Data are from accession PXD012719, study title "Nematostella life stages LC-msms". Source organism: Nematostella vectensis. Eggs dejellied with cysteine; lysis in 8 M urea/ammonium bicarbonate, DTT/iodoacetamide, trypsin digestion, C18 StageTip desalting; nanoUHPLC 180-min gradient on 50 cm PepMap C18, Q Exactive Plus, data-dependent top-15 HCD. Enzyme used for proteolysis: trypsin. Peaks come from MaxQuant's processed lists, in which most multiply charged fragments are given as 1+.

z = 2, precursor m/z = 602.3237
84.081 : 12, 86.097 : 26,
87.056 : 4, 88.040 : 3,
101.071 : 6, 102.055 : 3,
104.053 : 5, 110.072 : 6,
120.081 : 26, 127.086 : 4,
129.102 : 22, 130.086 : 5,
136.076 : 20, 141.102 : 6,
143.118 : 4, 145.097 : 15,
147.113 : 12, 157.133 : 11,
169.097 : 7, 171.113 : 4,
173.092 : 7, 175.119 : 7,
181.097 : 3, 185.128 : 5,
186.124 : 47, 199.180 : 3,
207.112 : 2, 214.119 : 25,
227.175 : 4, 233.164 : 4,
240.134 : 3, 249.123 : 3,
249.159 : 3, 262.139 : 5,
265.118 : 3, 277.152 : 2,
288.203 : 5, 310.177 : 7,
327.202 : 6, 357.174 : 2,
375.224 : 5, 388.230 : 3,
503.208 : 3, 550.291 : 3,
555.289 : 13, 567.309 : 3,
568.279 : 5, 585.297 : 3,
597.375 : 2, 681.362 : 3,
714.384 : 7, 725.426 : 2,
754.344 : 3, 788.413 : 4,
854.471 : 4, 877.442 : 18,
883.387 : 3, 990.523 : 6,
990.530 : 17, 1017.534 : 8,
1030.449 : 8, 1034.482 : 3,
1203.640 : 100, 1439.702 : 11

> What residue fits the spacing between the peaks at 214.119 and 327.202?
It works out to 113.083, which fits leucine or isoleucine (L/I) (residue mass 113.084).

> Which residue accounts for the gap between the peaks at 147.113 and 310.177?
Difference 163.064, in line with tyrosine (Y) (residue mass 163.063).

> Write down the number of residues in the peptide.
Number of residues: 9.

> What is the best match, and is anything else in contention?
1. NVIYFKEYK - 99%

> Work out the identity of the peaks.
{"84.08": "imm K-NH3", "86.10": "imm L/I", "87.06": "a1", "102.06": "imm E", "120.08": "imm F", "129.10": "y1-H2O", "130.09": "y1-NH3", "136.08": "imm Y", "147.11": "y1", "186.12": "a2", "214.12": "b2", "310.18": "y2", "327.20": "b3", "550.29": "y4-NH3", "567.31": "y4", "568.28": "internal-YFKE", "714.38": "y5", "877.44": "y6", "990.53": "y7", "1203.64": "precursor"}

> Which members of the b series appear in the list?
b2 and b3.